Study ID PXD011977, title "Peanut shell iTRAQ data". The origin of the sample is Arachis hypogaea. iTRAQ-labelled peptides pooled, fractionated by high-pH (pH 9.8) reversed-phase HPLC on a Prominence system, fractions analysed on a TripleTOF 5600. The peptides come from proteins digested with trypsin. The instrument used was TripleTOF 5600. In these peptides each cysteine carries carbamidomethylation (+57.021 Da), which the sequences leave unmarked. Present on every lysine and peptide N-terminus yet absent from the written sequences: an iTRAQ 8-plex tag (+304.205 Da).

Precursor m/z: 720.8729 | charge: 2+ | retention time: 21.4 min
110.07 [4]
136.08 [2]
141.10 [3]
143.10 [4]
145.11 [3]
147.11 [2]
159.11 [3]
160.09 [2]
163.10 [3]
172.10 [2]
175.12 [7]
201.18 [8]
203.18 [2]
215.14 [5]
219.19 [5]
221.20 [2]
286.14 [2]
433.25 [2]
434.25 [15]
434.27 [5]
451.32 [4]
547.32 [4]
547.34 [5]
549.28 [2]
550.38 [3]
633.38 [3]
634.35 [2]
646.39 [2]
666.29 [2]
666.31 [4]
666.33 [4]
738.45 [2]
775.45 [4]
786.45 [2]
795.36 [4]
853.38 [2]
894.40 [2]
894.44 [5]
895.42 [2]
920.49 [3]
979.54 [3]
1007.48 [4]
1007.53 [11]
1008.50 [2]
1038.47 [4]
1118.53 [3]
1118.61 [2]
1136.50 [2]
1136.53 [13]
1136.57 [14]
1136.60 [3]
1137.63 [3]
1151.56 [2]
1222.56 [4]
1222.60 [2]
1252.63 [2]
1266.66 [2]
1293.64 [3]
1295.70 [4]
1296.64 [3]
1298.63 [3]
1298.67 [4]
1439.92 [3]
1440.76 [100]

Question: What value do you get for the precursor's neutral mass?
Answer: Take the m/z, subtract 1.00728, multiply what remains by 2, and you get 1439.731 Da.

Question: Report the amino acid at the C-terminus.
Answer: Arginine [R].

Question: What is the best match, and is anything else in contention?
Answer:
#1 EIVEGFASER	0.99

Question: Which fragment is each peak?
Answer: 175.12 y1, 666.33 y6, 795.36 y7, 894.44 y8, 1007.53 y9, 434.25 b1, 547.34 b2, 775.45 b4, 979.54 b6, 1137.63 b8, 1266.66 b9, 1440.76 precursor

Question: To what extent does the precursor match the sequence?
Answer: Against the calculated m/z of 720.8854, the error is -17.4 ppm.

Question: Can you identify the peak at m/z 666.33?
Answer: That peak, m/z 666.33, is y6: the last 6 residues (GFASER), charge 1+.